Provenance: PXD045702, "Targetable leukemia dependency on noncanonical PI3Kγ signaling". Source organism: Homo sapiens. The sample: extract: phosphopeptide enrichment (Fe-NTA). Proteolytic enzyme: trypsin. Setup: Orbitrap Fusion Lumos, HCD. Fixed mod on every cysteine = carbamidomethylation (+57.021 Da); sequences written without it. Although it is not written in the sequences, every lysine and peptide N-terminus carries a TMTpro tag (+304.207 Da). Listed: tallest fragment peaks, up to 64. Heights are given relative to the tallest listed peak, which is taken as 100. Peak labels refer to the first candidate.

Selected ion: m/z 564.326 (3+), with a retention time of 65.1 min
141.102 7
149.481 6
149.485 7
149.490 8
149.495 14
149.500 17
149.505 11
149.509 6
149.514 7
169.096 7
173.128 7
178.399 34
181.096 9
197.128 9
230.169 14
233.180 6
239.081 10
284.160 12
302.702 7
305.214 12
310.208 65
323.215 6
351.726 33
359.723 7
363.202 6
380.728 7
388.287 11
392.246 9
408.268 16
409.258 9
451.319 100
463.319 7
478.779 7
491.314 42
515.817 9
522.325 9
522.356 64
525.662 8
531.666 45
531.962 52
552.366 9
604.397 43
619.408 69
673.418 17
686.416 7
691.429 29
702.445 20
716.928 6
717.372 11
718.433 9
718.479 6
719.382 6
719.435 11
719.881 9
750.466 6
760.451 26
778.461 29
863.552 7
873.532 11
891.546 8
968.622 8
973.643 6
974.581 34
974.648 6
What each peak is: 451.319: y1+, 522.356: y2+, 619.408: y3+, 310.208: y3++, 392.246: b1+, 491.314: b2+, 604.397: b3+, 691.429: b4+, 778.461: b5+, 891.546: b6+, 702.445: y4-H3PO4+, 351.726: y4-H3PO4++, 408.268: y5-H3PO4++, 673.418: b4-H2O+, 760.451: b5-H2O+, 873.532: b6-H2O+, 974.581: b7-H3PO4+, 463.319: a2+, 750.466: a5+, 863.552: a6+, 531.666: parent-H3PO4+++, 141.102: internal PA-CO, 169.096: internal PA, 305.214: whole tag
Proposed peptide: SVLSSLT(+79.97)PAK
Match probability: 0.99
Runners-up: none
Chemical formula: C60[13C]14H130N13[15N]4O24P; Calculated monoisotopic mass: 1689.9563 Da; Cleavages seen: 9 of 9; Precursor neutral mass: 1689.956 Da; Stretches of unproven order: none